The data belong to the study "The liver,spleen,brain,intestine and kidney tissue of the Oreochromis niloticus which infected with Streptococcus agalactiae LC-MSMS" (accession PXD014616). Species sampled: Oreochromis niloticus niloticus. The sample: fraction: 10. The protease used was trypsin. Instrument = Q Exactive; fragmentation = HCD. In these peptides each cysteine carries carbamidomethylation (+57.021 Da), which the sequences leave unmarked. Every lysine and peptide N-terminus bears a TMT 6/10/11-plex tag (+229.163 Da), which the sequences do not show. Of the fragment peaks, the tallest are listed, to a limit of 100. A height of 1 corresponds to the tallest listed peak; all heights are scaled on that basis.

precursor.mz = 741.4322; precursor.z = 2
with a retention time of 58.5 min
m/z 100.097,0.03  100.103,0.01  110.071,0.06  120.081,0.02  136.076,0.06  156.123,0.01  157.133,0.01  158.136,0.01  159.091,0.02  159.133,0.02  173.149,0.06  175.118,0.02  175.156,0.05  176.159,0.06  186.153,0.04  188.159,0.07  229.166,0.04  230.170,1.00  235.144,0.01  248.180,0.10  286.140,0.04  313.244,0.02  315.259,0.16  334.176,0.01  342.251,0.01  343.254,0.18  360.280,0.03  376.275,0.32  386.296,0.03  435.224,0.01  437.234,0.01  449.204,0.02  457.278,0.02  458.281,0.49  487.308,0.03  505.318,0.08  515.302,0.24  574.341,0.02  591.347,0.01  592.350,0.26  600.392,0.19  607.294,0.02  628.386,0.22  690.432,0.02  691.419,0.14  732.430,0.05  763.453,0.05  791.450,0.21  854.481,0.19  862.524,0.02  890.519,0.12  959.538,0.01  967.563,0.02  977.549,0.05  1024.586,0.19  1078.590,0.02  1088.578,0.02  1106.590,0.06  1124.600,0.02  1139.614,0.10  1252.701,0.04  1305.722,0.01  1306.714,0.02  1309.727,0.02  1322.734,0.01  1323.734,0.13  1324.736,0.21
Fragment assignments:
* 376.28 = y1
* 505.32 = y2
* 592.35 = y3
* 691.42 = y4
* 854.48 = y5
* 967.56 = y6
* 1024.59 = y7
* 1139.61 = y8
* 343.25 = b1
* 458.28 = b2
* 515.30 = b3
* 628.39 = b4
* 791.45 = b5
* 890.52 = b6
* 977.55 = b7
* 1106.59 = b8
* 574.34 = y3-H2O
* 959.54 = b7-H2O
* 1088.58 = b8-H2O
* 315.26 = a1
* 487.31 = a3
* 600.39 = a4
* 763.45 = a5
* 862.52 = a6
* 732.43 = p-H2O++
* 286.14 = int. DGI
* 334.18 = int. GIY
* 449.20 = int. DGIY
* 136.08 = immonium Y
* 230.17 = cleaved tag
Proposed sequence: LDGIYVSEK
Match probability: 0.99
Not ruled out: none close
Chemical formula: C62[13C]8H114N12[15N]2O20
Error: -3.0 ppm
Intensity explained: 77%
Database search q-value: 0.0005
Species: Oreochromis niloticus
Measured neutral mass: 1480.850 Da
Peptide ends: one end was not made by the enzyme